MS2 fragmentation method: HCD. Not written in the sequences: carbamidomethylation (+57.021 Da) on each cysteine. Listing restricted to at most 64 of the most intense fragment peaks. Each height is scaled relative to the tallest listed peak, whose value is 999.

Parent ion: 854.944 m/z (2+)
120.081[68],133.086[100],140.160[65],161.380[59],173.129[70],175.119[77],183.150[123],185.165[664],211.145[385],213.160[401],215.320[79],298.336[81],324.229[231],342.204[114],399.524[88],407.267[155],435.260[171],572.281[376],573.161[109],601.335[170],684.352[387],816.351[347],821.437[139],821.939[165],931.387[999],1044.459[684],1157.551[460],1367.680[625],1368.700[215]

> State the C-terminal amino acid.
That is arginine (R).

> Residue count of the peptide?
It has 14 residues.

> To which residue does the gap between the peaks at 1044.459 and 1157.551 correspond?
Spacing 113.092 -> leucine or isoleucine (L/I), residue mass 113.084.

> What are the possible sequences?
  VIEPLLIDEDYYAR - 99%

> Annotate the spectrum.
y7	931.39
y8	1044.46
a2	185.17
y11	1367.68
y9	1157.55
b2	213.16
y11^2+	684.35
internal PL	211.15
y4	572.28
y6	816.35
internal PLL	324.23
internal PL-CO	183.15
b3	342.20
y1	175.12

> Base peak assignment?
Peak m/z 931.387 -> y7: the last 7 residues (DEDYYAR), charge 1+.

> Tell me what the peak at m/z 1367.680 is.
The signal at m/z 1367.680 corresponds to y11, namely the last 11 residues (PLLIDEDYYAR), charge 1+.

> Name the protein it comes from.
Splicing factor 3B subunit 1 (SF3B1, O75533), residues 577 to 590.

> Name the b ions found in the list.
b2 and b3.